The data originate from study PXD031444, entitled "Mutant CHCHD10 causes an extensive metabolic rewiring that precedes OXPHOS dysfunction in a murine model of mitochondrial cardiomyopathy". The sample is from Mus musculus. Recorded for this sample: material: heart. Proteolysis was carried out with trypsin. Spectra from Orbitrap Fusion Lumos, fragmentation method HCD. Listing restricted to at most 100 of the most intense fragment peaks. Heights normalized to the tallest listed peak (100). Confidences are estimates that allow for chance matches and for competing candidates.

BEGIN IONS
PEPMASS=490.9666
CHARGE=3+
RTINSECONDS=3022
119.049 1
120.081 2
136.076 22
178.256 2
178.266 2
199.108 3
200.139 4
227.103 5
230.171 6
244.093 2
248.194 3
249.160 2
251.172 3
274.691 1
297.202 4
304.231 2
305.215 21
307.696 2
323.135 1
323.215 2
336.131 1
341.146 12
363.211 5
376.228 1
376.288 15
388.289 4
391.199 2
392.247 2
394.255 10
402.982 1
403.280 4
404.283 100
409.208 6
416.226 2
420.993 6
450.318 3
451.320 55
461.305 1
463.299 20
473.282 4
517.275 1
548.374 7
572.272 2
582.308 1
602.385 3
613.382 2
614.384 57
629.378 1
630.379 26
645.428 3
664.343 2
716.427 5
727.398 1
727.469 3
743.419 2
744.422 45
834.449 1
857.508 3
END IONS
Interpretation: [TMTpro]-VPENIYK[TMTpro]
ID confidence: 0.99
Other possibilities: none in contention
PTMs: a TMTpro tag on the N-terminus and a TMTpro tag on K7
Chemical formula: C56[13C]14H113N11[15N]4O18
Calculated monoisotopic mass: 1469.8739 Da
Mass error: +2.8 ppm
Explained intensity: 75%
Bond coverage: 5 of 6
Residues the ladder does not order: P2-E3
Assigned peaks: imm Y at 136.08, int(PE-CO) at 199.11, int(PE) at 227.10, int(EN) at 244.09, intact tag at 305.22, y2++ at 307.70, int(PEN-H2O) at 323.14, int(PEN) at 341.15, a1 at 376.29, int(NIY) at 391.20, b1 at 404.28, y1 at 451.32, a3 at 602.39, y2 at 614.38, b3 at 630.38, a4 at 716.43, b4-NH3 at 727.40, y3 at 727.47, b4 at 744.42, b5 at 857.51